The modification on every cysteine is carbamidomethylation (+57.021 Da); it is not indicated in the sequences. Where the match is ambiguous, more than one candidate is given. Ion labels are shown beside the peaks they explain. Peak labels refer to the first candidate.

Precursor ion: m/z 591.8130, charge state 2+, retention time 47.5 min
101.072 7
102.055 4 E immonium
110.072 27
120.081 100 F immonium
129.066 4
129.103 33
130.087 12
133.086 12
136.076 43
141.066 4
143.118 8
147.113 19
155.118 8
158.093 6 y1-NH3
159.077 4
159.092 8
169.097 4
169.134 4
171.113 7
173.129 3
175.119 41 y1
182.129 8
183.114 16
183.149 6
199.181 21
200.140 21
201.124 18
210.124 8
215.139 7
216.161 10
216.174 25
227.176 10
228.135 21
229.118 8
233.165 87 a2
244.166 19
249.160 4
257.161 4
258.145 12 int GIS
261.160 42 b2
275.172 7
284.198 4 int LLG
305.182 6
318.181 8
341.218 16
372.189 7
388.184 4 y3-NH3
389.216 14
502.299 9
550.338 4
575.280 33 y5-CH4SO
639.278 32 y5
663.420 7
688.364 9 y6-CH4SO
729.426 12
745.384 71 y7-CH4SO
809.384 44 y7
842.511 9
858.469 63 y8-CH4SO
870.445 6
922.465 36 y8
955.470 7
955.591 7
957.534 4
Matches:
1. FLLGISM(+15.99)TER [probable, 90%]
Molecular formula: C52H87N13O16S | Calculated mass: 1181.6114 Da | Mass error: +0.0 ppm | Intensity explained: 52% | Bond coverage: 4 of 9 | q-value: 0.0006 | Source protein: 12S rRNA N(4)-cytidine methyltransferase METTL15 (METTL15, A6NJ78) | Protein positions: 332-341 | Order not shown by the fragments: F1-L2, G4-I5, S6-E9
Probably co-isolated: QVIINLINQK [z=2] - 147.113 is y1, 228.135 is b2, 275.172 is y2, 341.218 is b3, 389.216 is y3, 502.299 is y4, 729.426 is y6, 842.511 is y7, 955.591 is y8

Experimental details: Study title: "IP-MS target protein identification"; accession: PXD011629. Sample conditions: material: SDS-PAGE gel band of immunoprecipitate; treatment: immunoprecipitation with monoclonal antibody; extract: antibody pull-down, in-gel digest. The protease here was trypsin. Peptides were fragmented with HCD.